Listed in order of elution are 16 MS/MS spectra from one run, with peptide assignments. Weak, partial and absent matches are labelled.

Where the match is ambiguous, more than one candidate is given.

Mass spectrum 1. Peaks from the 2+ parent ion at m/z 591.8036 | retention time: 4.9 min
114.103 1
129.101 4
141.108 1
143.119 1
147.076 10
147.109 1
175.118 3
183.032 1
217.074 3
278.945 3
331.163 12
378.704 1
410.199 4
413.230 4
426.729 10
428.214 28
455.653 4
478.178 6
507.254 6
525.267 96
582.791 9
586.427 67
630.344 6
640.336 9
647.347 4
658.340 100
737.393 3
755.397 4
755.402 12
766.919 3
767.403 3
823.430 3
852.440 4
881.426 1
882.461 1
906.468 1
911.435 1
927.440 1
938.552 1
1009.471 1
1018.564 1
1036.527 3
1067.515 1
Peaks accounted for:
* 658.340 = b7
* 525.267 = y5
* 428.214 = y4
* 331.163 = y3
* 147.076 = y1
* 426.729 = b9++
* 582.791 = prec-H2O++
* 640.336 = b7-H2O
* 507.254 = y5-H2O
* 630.344 = a7
* 129.101 = a2
* 410.199 = y4-H2O
* 755.397 = b8
* 852.440 = b9
* 737.393 = b8-H2O
* 1036.527 = b11
* 1009.471 = y10-NH3
Top candidate: VGHHAGVPPPSQ
Certainty: probable
Mods: none
Chemical formula: C52H79N17O15
Bond coverage: 4 of 11
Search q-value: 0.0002
Precursor neutral mass: 1181.593 Da

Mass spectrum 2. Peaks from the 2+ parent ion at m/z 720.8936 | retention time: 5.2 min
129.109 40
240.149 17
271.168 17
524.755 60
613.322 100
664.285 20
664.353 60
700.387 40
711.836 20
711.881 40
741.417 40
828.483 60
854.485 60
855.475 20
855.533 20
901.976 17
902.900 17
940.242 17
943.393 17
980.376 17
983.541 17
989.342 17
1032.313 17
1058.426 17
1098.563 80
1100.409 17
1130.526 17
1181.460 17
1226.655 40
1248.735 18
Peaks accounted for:
* 1098.563 = y9
* 664.353 = y11++
* 828.483 = b7
* 854.485 = y7
* 700.387 = b6
* 711.881 = prec-H2O++
* 1226.655 = y10
* 983.541 = y8
Top candidate: LTKDELKHETAR
Certainty: secure
Mods: none
Chemical formula: C61H105N19O21
Bond coverage: 7 of 11
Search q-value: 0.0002
Precursor neutral mass: 1439.773 Da

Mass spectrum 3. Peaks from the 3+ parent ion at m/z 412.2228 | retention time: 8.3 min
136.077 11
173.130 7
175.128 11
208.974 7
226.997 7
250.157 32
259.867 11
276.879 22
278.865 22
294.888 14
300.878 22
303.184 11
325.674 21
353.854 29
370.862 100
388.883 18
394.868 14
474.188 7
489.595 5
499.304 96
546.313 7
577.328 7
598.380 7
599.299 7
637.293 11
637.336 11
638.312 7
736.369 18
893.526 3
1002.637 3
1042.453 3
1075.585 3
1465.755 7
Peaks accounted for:
* 499.304 = y4
* 250.157 = y4++
* 736.369 = b7
* 637.293 = b6
Top candidate: SSHPVEVPVQR
Certainty: uncertain
Precursor neutral mass: 1233.647 Da

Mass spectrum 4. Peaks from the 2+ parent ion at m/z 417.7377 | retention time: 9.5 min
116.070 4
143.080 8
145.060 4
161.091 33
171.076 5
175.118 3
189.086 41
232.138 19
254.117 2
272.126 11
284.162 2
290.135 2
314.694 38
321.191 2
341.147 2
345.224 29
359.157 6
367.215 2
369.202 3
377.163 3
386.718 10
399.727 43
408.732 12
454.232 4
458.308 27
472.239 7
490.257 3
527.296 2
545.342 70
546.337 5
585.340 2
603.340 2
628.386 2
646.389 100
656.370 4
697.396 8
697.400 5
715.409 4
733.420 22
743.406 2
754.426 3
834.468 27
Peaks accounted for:
* 646.389 = y6
* 545.342 = y5
* 189.086 = b2
* 314.694 = y6-H2O++
* 161.091 = a2
* 345.224 = y3
* 834.468 = prec
* 458.308 = y4
* 733.420 = y7
* 232.138 = y2
* 408.732 = prec-H2O++
* 272.126 = b3-H2O
* 472.239 = b5-H2O
* 359.157 = b4-H2O
* 171.076 = b2-H2O
* 715.409 = y7-H2O
* 377.163 = b4
* 175.118 = y1
* 490.257 = b5
* 290.135 = b3
* 367.215 = y7++
* 628.386 = y6-H2O
* 603.340 = b6
Top candidate: TSTSLIGR
Certainty: secure
Mods: none
Chemical formula: C34H63N11O13
Bond coverage: 7 of 7
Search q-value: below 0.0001
Precursor neutral mass: 833.461 Da

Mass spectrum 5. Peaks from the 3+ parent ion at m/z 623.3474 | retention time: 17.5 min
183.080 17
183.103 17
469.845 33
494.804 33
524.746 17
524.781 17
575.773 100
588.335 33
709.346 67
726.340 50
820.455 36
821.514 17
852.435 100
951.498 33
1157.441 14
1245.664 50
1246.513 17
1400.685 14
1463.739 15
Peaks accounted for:
* 852.435 = y7
* 820.455 = b7
* 588.335 = y5
* 951.498 = y8
* 524.781 = y9++
Top candidate: LHKVEVNPVTYQVDVK
Certainty: probable
Mods: none
Chemical formula: C85H138N22O25
Bond coverage: 4 of 15
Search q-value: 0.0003
Precursor neutral mass: 1867.020 Da

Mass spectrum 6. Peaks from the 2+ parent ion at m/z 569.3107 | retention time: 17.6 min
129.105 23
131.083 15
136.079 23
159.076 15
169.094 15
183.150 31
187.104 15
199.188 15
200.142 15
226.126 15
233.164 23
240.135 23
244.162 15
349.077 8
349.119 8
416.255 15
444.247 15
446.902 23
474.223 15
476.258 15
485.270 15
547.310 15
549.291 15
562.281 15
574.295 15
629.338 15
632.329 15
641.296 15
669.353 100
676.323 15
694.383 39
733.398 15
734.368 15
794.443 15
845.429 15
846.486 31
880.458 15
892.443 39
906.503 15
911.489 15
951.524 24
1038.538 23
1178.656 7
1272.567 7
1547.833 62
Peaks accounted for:
* 694.383 = y6
* 892.443 = b9
* 951.524 = y9
* 240.135 = b3-H2O
* 1038.538 = y10
* 187.104 = b2
* 444.247 = b5
* 476.258 = y9++
* 547.310 = y5
Top candidate: VSASVFDSVVK
Certainty: secure
Mods: none
Chemical formula: C51H84N12O17
Bond coverage: 5 of 10
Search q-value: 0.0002
Precursor neutral mass: 1136.607 Da

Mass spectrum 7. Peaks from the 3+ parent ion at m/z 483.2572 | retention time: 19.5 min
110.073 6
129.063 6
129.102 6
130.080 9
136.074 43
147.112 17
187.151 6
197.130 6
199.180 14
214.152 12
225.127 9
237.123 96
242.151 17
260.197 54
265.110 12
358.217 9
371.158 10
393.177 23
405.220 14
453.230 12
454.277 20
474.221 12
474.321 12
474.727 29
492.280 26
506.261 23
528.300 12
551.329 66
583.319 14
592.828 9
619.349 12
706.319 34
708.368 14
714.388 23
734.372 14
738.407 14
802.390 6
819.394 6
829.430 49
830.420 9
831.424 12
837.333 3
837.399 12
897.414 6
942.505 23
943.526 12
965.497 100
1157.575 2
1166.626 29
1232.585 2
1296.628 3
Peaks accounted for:
* 237.123 = a2
* 551.329 = y5
* 260.197 = y2
* 136.074 = imm Y
* 1166.626 = y10-NH3
* 942.505 = y8
* 506.261 = b4
* 393.177 = b3
* 714.388 = y6
* 454.277 = y4
* 147.112 = y1
* 242.151 = QI internal
* 583.319 = y10-H2O++
* 734.372 = b6
* 528.300 = y9++
* 619.349 = b5
* 110.073 = imm H
* 129.102 = y1-H2O
Top candidate: TYQIIDYPGHLK
Certainty: secure
Mods: none
Chemical formula: C68H102N16O19
Bond coverage: 8 of 11
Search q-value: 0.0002
Precursor neutral mass: 1446.750 Da

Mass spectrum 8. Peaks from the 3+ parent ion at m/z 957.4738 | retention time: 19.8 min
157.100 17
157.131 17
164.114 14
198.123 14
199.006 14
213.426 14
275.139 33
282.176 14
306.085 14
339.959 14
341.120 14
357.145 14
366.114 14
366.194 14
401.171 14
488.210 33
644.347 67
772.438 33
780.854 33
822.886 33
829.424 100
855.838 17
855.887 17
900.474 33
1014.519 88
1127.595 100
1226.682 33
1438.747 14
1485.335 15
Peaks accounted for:
* 829.424 = y9
* 1127.595 = y13
* 1014.519 = y12
* 644.347 = y6
* 822.886 = b16++
* 900.474 = y10
* 1226.682 = y14
* 157.131 = a2
* 282.176 = b3
* 401.171 = PTDS internal
Top candidate: LAPGDFANEKNPTDSSVLGGAGGAAAAQQR
Certainty: uncertain
Precursor neutral mass: 2869.400 Da

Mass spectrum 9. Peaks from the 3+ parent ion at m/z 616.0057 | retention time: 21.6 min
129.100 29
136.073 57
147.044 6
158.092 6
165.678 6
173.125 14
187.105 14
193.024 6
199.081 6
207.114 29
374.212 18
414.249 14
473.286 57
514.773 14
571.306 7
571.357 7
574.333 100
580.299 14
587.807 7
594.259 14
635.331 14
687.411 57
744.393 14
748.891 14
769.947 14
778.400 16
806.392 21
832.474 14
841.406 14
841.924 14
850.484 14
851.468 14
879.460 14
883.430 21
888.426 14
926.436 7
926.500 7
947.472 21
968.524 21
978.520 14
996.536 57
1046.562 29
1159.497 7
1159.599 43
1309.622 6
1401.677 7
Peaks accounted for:
* 574.333 = y5
* 996.536 = b9
* 136.073 = imm Y
* 473.286 = y4
* 687.411 = y6
* 1159.599 = b10
* 374.212 = y3
* 778.400 = b7-H2O
* 580.299 = b10++
* 832.474 = y7-H2O
* 850.484 = y7
* 978.520 = b9-H2O
* 571.306 = b10-H2O++
* 158.092 = y1-NH3
Top candidate: VKPQEVDSLYITVAQR
Certainty: probable
Mods: none
Chemical formula: C82H136N22O26
Bond coverage: 5 of 15
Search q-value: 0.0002
Precursor neutral mass: 1844.995 Da

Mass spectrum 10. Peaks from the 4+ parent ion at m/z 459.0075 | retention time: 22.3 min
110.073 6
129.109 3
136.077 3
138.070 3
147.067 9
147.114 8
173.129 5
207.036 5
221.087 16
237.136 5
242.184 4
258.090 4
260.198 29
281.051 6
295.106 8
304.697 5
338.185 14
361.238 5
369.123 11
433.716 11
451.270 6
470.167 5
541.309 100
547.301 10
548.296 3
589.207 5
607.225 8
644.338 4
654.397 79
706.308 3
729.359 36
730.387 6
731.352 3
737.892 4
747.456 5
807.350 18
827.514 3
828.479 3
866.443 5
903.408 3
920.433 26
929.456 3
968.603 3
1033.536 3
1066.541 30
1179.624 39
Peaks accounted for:
* 541.309 = b5
* 654.397 = b6
* 1179.624 = y10
* 729.359 = y6
* 1066.541 = y9
* 260.198 = y2
* 338.185 = TVH internal
* 433.716 = y7++
* 147.114 = y1
* 110.073 = imm H
* 451.270 = ITVH internal
* 237.136 = VH internal
* 258.090 = PC[Carbamidomethyl] internal
Top candidate: VRLGDIITVHPC[Carbamidomethyl]PDIK
Certainty: probable
Mods: carbamidomethylation on C12
Chemical formula: C81H137N23O23S
Bond coverage: 7 of 15
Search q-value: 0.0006
Precursor neutral mass: 1832.001 Da

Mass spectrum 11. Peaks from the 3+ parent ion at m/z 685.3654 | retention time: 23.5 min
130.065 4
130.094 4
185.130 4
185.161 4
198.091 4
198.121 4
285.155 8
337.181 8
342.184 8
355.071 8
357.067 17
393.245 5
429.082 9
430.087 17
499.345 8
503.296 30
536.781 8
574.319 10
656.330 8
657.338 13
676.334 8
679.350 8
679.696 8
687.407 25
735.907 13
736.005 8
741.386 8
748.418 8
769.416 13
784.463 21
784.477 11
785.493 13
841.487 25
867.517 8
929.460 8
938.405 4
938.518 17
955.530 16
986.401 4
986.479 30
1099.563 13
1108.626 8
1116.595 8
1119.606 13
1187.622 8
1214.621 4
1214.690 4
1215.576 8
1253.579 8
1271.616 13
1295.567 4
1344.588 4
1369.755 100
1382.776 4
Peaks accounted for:
* 503.296 = y4
* 986.479 = b9
* 687.407 = y6
* 841.487 = y8
* 784.463 = y7
* 938.518 = y9-NH3
* 955.530 = y9
* 769.416 = b7
* 1099.563 = b10
* 285.155 = GLN internal
* 656.330 = b6
* 679.350 = prec-H2O+++
* 679.696 = prec-NH3+++
* 929.460 = b8
* 1108.626 = y11-NH3
* 1253.579 = b12-NH3
Top candidate: EGDRVVLC[Carbamidomethyl]GLNGPIATNIR
Certainty: secure
Mods: carbamidomethylation on C8
Chemical formula: C86H148N28O28S
Bond coverage: 9 of 18
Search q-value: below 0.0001
Precursor neutral mass: 2053.074 Da

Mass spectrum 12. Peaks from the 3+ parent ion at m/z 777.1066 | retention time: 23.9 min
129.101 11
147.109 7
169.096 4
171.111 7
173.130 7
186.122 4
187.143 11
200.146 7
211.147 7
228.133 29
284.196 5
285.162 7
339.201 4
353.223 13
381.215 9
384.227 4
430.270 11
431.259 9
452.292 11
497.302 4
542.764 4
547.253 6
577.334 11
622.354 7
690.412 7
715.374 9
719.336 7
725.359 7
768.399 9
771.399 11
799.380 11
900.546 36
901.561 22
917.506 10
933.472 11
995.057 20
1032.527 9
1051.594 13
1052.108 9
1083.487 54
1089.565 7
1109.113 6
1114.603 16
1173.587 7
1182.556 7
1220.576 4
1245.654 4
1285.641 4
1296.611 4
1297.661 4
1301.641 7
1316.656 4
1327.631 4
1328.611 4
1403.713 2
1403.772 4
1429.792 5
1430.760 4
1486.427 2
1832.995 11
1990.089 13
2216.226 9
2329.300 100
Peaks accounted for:
* 2329.300 = prec
* 900.546 = y8
* 228.133 = b2
* 995.057 = y19++
* 1051.594 = y20++
* 1832.995 = y17
* 129.101 = y1-H2O
* 430.270 = y4
* 577.334 = y5
* 771.399 = b8-NH3
* 381.215 = b4-NH3
* 715.374 = b14++
* 2216.226 = y21
* 690.412 = y6
* 1173.587 = b11
* 1301.641 = b13
* 497.302 = b5
Top candidate: INLGVGAYRDNAGKPIIFPSVK
Certainty: probable
Mods: none
Chemical formula: C107H173N29O29
Bond coverage: 10 of 21
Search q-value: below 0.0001
Precursor neutral mass: 2328.298 Da

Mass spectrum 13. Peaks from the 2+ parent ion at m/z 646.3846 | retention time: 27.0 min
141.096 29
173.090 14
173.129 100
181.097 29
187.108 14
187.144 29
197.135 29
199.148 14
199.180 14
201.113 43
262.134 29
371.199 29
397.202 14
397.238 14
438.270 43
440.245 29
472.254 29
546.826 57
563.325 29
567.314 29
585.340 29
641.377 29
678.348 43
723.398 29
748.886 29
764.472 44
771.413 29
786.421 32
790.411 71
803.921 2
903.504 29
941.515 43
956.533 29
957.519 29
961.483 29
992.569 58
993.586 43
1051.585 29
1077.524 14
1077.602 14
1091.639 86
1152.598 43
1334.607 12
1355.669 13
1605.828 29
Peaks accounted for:
* 173.129 = a2
* 1091.639 = y9
* 992.569 = y8
* 764.472 = y6
* 438.270 = y3
* 641.377 = b6
* 397.202 = b4-H2O
Top candidate: SIVDILNVYKK
Certainty: secure
Mods: none
Chemical formula: C60H102N14O17
Bond coverage: 5 of 10
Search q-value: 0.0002
Precursor neutral mass: 1290.755 Da

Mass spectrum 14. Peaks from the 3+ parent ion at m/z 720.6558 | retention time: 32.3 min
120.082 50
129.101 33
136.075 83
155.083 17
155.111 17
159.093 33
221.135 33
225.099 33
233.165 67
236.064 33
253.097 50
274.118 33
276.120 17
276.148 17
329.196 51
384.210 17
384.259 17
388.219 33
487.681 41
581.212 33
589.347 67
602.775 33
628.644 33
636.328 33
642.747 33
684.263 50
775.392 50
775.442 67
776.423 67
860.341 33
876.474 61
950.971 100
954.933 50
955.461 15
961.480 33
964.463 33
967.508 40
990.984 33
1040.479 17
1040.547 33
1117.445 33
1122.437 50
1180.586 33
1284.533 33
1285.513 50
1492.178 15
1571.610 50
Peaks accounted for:
* 136.075 = imm Y
* 589.347 = y5
* 876.474 = y7
* 329.196 = y3
* 120.082 = imm F
* 253.097 = b2
* 684.263 = b11-H2O++
* 1571.610 = b12
* 487.681 = b8++
* 159.093 = imm W
* 225.099 = a2
* 388.219 = y6++
* 642.747 = b10++
Top candidate: DHYDRGDDFYTWFLGPR
Certainty: probable
Mods: none
Chemical formula: C100H130N26O29
Bond coverage: 6 of 16
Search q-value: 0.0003
Precursor neutral mass: 2158.946 Da

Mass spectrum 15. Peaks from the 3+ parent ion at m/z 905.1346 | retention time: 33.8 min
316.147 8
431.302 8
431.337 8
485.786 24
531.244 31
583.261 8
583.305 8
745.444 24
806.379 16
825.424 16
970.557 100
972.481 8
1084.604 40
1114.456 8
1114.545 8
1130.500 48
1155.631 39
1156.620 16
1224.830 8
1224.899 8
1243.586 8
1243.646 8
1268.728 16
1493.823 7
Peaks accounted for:
* 970.557 = y9
* 1130.500 = b11
* 1084.604 = y10
* 1155.631 = y11
* 531.244 = b5
* 485.786 = y9++
* 745.444 = y7
* 1156.620 = y22++
* 1268.728 = y12
* 1243.586 = b12
Top candidate: ISSNEADQLGDITTLANPQSVEGIIK
Certainty: probable
Mods: none
Chemical formula: C115H193N31O44
Bond coverage: 9 of 25
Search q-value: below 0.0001
Precursor neutral mass: 2712.382 Da

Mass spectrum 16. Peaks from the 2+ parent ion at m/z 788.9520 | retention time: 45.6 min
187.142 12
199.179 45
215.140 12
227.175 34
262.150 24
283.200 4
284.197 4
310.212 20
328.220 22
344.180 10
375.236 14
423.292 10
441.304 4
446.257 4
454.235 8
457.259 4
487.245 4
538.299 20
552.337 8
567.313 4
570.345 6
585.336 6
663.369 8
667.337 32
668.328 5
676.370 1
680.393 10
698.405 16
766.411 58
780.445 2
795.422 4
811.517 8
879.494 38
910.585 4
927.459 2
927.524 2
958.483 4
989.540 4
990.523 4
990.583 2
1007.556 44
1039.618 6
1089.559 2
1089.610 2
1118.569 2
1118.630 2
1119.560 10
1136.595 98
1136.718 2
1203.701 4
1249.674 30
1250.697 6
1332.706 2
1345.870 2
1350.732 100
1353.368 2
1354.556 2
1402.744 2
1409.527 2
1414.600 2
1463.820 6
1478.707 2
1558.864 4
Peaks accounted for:
* 1350.732 = y11
* 1136.595 = y9
* 766.411 = y6
* 199.179 = a2
* 1007.556 = y8
* 879.494 = y7
* 227.175 = b2
* 667.337 = y5
* 1249.674 = y10
* 262.150 = y2
* 328.220 = b3
* 538.299 = y4
* 310.212 = b3-H2O
* 698.405 = b6
* 375.236 = y3
* 187.142 = IT-CO internal
* 215.140 = IT internal
* 344.180 = TIE internal
* 423.292 = b4-H2O
* 680.393 = b6-H2O
* 1119.560 = y9-NH3
* 552.337 = b5-H2O
* 570.345 = b5
* 1039.618 = b9
* 1463.820 = y12
* 441.304 = b4
* 989.540 = y8-H2O
* 990.523 = y8-NH3
* 780.445 = prec-NH3++
* 1118.569 = y9-H2O
* 1332.706 = y11-H2O
Top candidate: IITIEQLVEYISR
Certainty: secure
Mods: none
Chemical formula: C72H121N17O22
Bond coverage: 11 of 12
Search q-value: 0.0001
Precursor neutral mass: 1575.889 Da

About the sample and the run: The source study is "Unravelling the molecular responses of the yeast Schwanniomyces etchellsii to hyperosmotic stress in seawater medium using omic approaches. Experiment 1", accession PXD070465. Schwanniomyces etchellsii was grown in freshwater-based (YPD) or seawater-based (SW-YPD) medium and sampled at different growth stages. Proteomes were compared to find molecular features behind its halotolerance. Sample conditions: organism: Schwanniomyces etchellsii; strain: CECT 11406; material: yeast cells. Digestion was done with trypsin. Spectrometer: TripleTOF 6600+.